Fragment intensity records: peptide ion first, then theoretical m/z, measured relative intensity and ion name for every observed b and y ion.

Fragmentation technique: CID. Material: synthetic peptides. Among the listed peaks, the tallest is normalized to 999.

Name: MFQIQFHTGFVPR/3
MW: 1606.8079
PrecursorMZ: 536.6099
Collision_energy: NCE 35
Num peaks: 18
272.1717 20 y2
279.1162 100 b2
371.2401 10 y3
407.1747 120 b3
466.7260 20 b7^2
480.7561 110 y8^2
517.2498 20 b8^2
518.3085 50 y4
520.2588 80 b4
544.7855 40 y9^2
575.3300 30 y5
601.3275 470 y10^2
648.3174 40 b5
665.3568 999 y11^2
676.3777 40 y6
738.8909 500 y12^2
795.3858 10 b6
813.4366 20 y7

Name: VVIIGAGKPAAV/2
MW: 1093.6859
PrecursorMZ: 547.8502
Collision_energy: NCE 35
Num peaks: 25
189.1234 40 y2
199.1441 160 b2
271.6685 30 y6^2
312.2282 380 b3
357.2133 450 y4
369.7473 70 b8^2
392.2398 30 y9^2
418.2737 20 b9^2
425.3122 569 b4
448.7818 340 y10^2
453.7922 170 b10^2
482.3337 230 b5
485.3082 150 y5
489.3108 879 b11^2
498.3160 120 y11^2
542.3297 140 y6
553.3708 170 b6
610.3923 110 b7
613.3668 270 y7
670.3882 999 y8
738.4872 440 b8
783.4723 390 y9
896.5564 220 y10
906.5771 100 b10
977.6143 230 b11

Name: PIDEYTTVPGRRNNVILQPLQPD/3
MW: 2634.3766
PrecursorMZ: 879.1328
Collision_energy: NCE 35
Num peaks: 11
569.2930 20 y5
750.3837 20 b13^2
858.9788 20 y15^2
913.4814 20 b16^2
970.0234 30 b17^2
1009.5607 10 y18^2
1034.0527 230 b18^2
1091.0924 10 y19^2
1139.1211 140 b20^2
1203.1504 999 b21^2
1213.1272 30 y21^2

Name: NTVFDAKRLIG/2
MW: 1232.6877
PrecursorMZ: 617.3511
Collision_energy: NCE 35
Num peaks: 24
216.0979 140 b2
302.2074 10 y3
315.1663 170 b3
329.2239 50 y6^2
386.7374 40 y7^2
388.7005 40 b7^2
458.3085 290 y4
460.2716 350 y8^2
462.2347 50 b4
466.7511 60 b8^2
509.8058 659 y9^2
523.2931 130 b9^2
560.3297 160 y10^2
577.2617 110 b5
579.8351 360 b10^2
586.4035 180 y5
648.2988 30 b6
657.4406 390 y6
772.4676 430 y7
776.3937 20 b7
919.5359 999 y8
932.4948 70 b8
1018.6044 200 y9
1045.5789 20 b9

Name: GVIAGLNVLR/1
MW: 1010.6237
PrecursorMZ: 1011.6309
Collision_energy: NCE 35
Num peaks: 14
288.2030 108 y2
341.2183 95 b4
387.2714 230 y3
398.2398 257 b5
501.3144 243 y4
511.3239 338 b6
614.3984 230 y5
625.3668 324 b7
671.4199 432 y6
724.4352 999 b8
742.4570 432 y7
837.5193 230 b9
855.5411 162 y8
954.6095 40 y9

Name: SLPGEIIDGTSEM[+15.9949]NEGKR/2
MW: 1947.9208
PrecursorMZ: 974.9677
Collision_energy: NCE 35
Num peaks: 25
360.2354 20 y3
484.2402 10 b5
597.3243 30 b6
603.3209 20 y5
676.8091 10 y12^2
710.4083 30 b7
733.3512 30 y13^2
750.3563 50 y6
797.8725 10 y14^2
825.4352 110 b8
826.3832 30 y15^2
874.9096 999 y16^2
879.3989 30 y7
882.4567 20 b9
887.9118 30 b17^2
931.4517 70 y17^2
966.4309 120 y8
1067.4786 30 y9
1070.5364 40 b11
1124.5001 360 y10
1199.5790 10 b12
1239.5270 140 y11
1352.6111 120 y12
1465.6952 40 y13
1748.8120 10 y16

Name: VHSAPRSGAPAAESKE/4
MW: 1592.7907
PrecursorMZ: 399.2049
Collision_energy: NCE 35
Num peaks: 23
148.0604 20 y1
246.6319 10 b5^2
276.1554 30 y2
282.1372 100 y5^2
320.8385 300 b10^3
344.5175 260 b11^3
363.1874 70 y3
366.1821 320 y7^2
368.1985 280 b7^2
411.2108 20 b13^3
432.2278 999 b9^2
440.2215 10 b14^3
473.7274 20 y10^2
480.7541 20 b10^2
482.9198 150 b15^3
492.2300 160 y4
516.2727 569 b11^2
551.7913 80 b12^2
563.2672 170 y5
616.3126 30 b13^2
634.3043 60 y6
659.8286 50 b14^2
731.3570 10 y7

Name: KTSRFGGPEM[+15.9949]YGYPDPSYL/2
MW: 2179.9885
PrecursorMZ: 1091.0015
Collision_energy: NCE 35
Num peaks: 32
382.1973 20 y3
473.2831 20 b4
479.2500 569 y4
480.7485 10 b9^2
594.2770 10 y5
620.3515 20 b5
635.7979 30 b11^2
677.3729 30 b6
691.3297 290 y6
734.3944 40 b7
745.8403 140 b13^2
794.3666 20 b14^2
851.8801 999 b15^2
854.3931 80 y7
900.4065 10 b16^2
911.4146 100 y8
943.9225 50 b17^2
960.4897 150 b9
976.4302 30 y17^2
1025.4542 390 b18^2
1026.9540 140 y18^2
1074.4779 80 y9
1107.5251 40 b10
1221.5133 30 y10
1270.5885 70 b11
1327.6100 50 b12
1447.6086 10 y12
1490.6732 360 b13
1504.6301 20 y13
1561.6515 20 y14
1702.7529 729 b15
1708.7200 20 y15

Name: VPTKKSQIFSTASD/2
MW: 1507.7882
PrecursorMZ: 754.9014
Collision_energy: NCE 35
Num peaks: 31
221.0768 25 y2
292.1139 37 y3
385.2320 25 b7^2
393.1616 50 y4
426.2711 75 b4
441.7740 12 b8^2
480.1936 137 y5
515.3082 50 b9^2
542.2695 37 y10^2
554.3661 112 b5
558.8242 175 b10^2
606.3170 37 y11^2
609.3481 412 b11^2
627.2620 337 y6
641.3981 175 b6
644.8666 999 b12^2
656.8408 312 y12^2
688.3826 974 b13^2
705.3672 762 y13^2
740.3461 112 y7
769.4567 162 b7
868.4047 25 y8
882.5407 562 b8
955.4367 75 y9
1029.6091 537 b9
1083.5317 162 y10
1116.6411 237 b10
1211.6266 37 y11
1217.6888 25 b11
1312.6743 87 y12
1409.7271 25 y13

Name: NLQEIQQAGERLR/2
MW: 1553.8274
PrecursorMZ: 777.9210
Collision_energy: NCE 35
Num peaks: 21
288.2030 166 y2
356.1928 166 b3
444.3041 389 y3
479.2649 55 y8^2
485.2354 333 b4
535.8069 999 y9^2
598.3195 111 b5
600.3282 111 y10^2
630.3682 111 y5
664.3575 222 y11^2
701.4053 166 y6
720.8995 278 y12^2
726.3781 111 b6
829.4639 111 y7
925.4738 55 b8
957.5225 166 y8
1070.6066 111 y9
1111.5378 55 b10
1199.6492 55 y10
1267.6389 278 b11
1380.7230 389 b12